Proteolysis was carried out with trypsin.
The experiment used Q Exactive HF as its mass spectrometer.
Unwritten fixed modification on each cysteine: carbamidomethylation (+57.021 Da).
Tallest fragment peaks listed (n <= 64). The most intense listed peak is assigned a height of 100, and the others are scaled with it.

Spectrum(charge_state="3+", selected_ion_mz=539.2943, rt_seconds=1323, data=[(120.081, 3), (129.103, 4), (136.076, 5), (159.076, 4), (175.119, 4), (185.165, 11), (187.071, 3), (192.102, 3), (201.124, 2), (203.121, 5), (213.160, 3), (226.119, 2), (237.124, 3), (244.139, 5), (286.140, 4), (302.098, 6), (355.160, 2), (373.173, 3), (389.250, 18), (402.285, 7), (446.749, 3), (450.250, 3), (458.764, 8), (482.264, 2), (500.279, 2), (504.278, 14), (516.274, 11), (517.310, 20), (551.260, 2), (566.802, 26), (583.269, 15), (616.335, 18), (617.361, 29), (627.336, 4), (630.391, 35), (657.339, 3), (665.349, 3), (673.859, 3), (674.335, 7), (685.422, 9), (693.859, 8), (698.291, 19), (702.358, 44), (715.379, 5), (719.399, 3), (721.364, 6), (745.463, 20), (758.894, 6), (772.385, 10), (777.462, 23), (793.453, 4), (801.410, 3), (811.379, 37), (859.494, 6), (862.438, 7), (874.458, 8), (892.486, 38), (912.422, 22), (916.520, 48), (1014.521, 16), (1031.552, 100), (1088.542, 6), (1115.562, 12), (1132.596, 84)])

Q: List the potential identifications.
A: {"VLGDVTDGNKLDTLR": 0.99}

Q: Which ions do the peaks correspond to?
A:
y1 +R	175.12
y3 +TL	389.25
y4 +D	504.28
y5 +L	617.36
y6 +K	745.46
y7 +N	859.49
y8 +G	916.52
y8^2	458.76
y9 +D	1031.55
y9^2	516.27
y10 +T	1132.60
y10^2	566.80
y11^2 +V	616.34
y13^2 +GD	702.36
y14^2 +L	758.89
b2 +VL	213.16
y8-17^2	450.25
y9-17	1014.52
y10-17	1115.56
a2	185.17
int(VT)	201.12
int(LGD)	286.14
int(GDVT)	373.17
Probable second peptide in the scan: YTLDNYMR, 2+, precursor 538.25. Ions: y4 583.27, y5 698.29, y6 811.38, y7 912.42